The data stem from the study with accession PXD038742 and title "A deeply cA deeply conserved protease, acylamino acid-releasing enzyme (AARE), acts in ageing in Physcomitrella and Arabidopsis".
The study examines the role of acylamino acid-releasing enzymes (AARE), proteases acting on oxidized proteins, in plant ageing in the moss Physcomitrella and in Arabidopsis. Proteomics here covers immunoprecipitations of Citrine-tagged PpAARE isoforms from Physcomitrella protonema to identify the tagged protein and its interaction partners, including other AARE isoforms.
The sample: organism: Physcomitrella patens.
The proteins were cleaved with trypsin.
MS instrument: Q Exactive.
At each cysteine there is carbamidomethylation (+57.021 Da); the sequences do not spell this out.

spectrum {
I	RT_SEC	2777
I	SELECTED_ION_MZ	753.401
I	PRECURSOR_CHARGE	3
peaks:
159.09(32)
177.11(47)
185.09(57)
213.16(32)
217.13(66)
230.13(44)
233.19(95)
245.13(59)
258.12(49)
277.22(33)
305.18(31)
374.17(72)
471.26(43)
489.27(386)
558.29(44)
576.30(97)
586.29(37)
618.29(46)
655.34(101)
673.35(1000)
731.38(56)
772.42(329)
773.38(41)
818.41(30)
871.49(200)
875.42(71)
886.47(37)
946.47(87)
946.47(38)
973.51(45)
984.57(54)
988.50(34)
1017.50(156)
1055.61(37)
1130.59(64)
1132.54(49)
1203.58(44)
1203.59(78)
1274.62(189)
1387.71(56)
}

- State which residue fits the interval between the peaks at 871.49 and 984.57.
  For a gap of 113.08, the match is leucine or isoleucine (L/I), with residue mass 113.08.

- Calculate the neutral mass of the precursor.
  That works out to 2257.181 Da: (m/z − 1.00728) × 3.

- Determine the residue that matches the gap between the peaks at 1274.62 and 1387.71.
  The difference is 113.09, which corresponds to leucine or isoleucine (L/I), residue mass 113.08.

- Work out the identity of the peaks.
  159.09 (immonium W); 185.09 (internal PS); 213.16 (internal LV); 217.13 (internal PF-CO); 230.13 (a2); 245.13 (internal PF); 258.12 (b2); 305.18 (y3); 374.17 (internal PFE); 471.26 (y5-H2O); 489.27 (y5); 558.29 (y6-H2O); 576.30 (y6); 618.29 (internal PFPFE); 655.34 (y7-H2O); 673.35 (y7); 731.38 (internal PFPFEL); 772.42 (y8); 871.49 (y9); 875.42 (b7); 984.57 (y10); 988.50 (b8); 1055.61 (y11); 1132.54 (b10); 1203.58 (b11); 1274.62 (b12); 1387.71 (b13)

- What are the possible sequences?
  {"WAPFPFELSGAALVVPSPSGTK": "firm"}

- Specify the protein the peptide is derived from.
  Prolyl endopeptidase (LOC112289886, A0A2K1JRJ6, Physcomitrium patens), residues 92 to 113.

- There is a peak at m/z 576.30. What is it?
  m/z 576.30 = y6; the last 6 residues (SPSGTK), charge 1+.

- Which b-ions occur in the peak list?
  b2, b7, b8, b10, b11, b12 and b13.

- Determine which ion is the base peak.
  Peak at m/z 673.35, assigned y7: the last 7 residues (PSPSGTK), charge 1+.